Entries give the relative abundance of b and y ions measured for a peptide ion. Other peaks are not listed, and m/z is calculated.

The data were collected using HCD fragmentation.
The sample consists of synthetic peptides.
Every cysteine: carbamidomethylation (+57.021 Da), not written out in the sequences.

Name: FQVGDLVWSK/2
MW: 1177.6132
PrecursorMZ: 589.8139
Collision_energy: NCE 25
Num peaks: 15
147.113 2 y1
234.145 6 y2
276.134 97 b2
375.203 14 b3
420.224 16 y3
516.280 5 y9 2+
519.293 5 y4
547.251 1 b5
632.377 7 y5
660.335 1 b6
747.404 4 y6
759.404 2 b7
804.425 52 y7
903.493 100 y8
1031.552 2 y9

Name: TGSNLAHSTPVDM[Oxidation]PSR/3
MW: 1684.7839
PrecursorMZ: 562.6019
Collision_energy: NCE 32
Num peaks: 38
159.076 71 b2
175.119 8 y1
180.106 3 y3 2+
246.108 10 b3
253.623 3 y4 2+
262.151 3 y2
311.137 4 y5 2+
341.169 3 b7 2+
359.204 62 y3
360.151 5 b4
384.685 6 b8 2+
409.197 71 y7 2+
435.209 3 b9 2+
459.721 5 y8 2+
473.235 6 b5
483.736 3 b10 2+
506.239 53 y4
544.273 4 b6
571.767 29 y10 2+
590.783 2 b12 2+
607.285 15 y11 2+
621.266 89 y5
663.827 9 y12 2+
681.331 9 b7
720.334 23 y6
720.849 16 y13 2+
756.343 3 b15 2+
764.365 53 y14 2+
768.363 12 b8
792.875 52 y15 2+
817.387 100 y7
869.411 24 b9
918.435 19 y8
1005.467 32 y9
1065.532 2 b11
1142.526 12 y10
1180.559 3 b12
1213.563 4 y11

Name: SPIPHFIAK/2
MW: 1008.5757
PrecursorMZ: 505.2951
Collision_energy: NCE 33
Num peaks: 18
147.113 8 y1
185.092 47 b2
218.150 8 y2
298.176 9 b3
308.184 3 y5 2+
331.234 4 y3
356.711 18 y6 2+
413.253 2 y7 2+
461.779 2 y8 2+
478.302 18 y4
532.288 2 b5
615.361 12 y5
679.356 4 b6
712.414 100 y6
792.440 2 b7
825.498 10 y7
863.477 1 b8
922.551 1 y8

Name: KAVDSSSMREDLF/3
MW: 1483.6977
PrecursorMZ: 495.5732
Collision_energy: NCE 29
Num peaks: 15
166.086 66 y1
200.139 2 b2
279.170 2 y2
299.208 2 b3
414.235 4 b4
481.740 2 b9 2+
501.267 2 b5
546.261 2 b10 2+
588.299 2 b6
603.775 100 b11 2+
660.317 68 b12 2+
675.331 1 b7
679.341 2 y5
810.381 2 y6
897.413 2 y7

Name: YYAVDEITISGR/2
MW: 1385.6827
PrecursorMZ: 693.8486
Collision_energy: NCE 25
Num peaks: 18
232.140 4 y2
319.172 14 y3
327.134 54 b2
398.171 53 b3
432.257 8 y4
497.239 8 b4
530.785 1 y10 2+
533.304 27 y5
612.266 3 b5
612.317 3 y11 2+
646.388 18 y6
741.309 4 b6
775.431 18 y7
854.393 4 b7
890.458 82 y8
989.526 48 y9
1060.563 100 y10
1223.627 5 y11

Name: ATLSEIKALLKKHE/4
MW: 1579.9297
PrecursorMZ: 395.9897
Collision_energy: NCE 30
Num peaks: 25
148.060 9 y1
173.092 18 b2
271.158 1 y4 2+
285.119 33 y2
327.700 2 y5 2+
360.569 4 y9 3+
384.242 1 y6 2+
413.214 11 y3
419.761 6 y7 2+
432.594 18 y11 3+
464.279 3 b9 2+
470.289 12 y12 3+
483.808 22 y8 2+
540.350 23 y9 2+
541.309 9 y4
584.869 3 b11 2+
604.872 17 y10 2+
648.388 100 y11 2+
654.393 10 y5
704.930 4 y12 2+
755.454 7 y13 2+
767.477 8 y6
838.515 15 y7
966.609 5 y8
1079.693 1 y9